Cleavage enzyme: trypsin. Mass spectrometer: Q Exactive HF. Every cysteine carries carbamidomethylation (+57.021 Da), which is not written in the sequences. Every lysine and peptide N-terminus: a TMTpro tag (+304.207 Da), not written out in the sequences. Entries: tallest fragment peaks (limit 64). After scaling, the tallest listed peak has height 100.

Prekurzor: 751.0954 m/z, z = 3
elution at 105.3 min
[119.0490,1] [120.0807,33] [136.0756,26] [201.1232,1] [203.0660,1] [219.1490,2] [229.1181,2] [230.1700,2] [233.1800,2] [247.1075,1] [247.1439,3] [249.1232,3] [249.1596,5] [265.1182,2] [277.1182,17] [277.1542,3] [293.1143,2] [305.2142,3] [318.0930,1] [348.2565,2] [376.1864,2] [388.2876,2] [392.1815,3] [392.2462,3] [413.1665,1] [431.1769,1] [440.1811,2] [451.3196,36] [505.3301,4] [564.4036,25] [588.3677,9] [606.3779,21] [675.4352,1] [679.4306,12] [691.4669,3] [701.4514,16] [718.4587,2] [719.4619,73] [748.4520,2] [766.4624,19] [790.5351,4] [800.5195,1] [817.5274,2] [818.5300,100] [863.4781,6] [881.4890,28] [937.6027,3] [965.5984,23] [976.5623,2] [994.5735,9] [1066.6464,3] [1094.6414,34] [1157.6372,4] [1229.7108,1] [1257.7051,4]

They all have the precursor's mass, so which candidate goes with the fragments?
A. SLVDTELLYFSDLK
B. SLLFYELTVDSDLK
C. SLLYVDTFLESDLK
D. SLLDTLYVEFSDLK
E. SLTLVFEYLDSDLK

(E)
Matched b and y ion counts: 6 for A, 7 for B, 6 for C, 6 for D and 15 for E.

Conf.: 0.99
Fragment annotation:
120.0807: imm F
136.0756: imm Y
201.1232: int. LD-CO
203.0660: int. DS
219.1490: int. VF-CO
229.1181: int. LD
247.1439: int. VF
249.1232: int. FE-CO
249.1596: int. YL-CO
265.1182: int. EY-CO
277.1182: int. FE
277.1542: int. YL
293.1143: int. EY
305.2142: intact tag
318.0930: int. DSD
376.1864: int. VFE
392.1815: int. YLD
392.2462: b1
431.1769: int. LDSD
440.1811: int. FEY
451.3196: y1
505.3301: b2
564.4036: y2
588.3677: b3-H2O
606.3779: b3
679.4306: y3
691.4669: a4
701.4514: b4-H2O
719.4619: b4
748.4520: y4-H2O
766.4624: y4
790.5351: a5
800.5195: b5-H2O
818.5300: b5
863.4781: y5-H2O
881.4890: y5
937.6027: a6
965.5984: b6
976.5623: y6-H2O
994.5735: y6
1066.6464: a7
1094.6414: b7
1157.6372: y7
1229.7108: a8
1257.7051: b8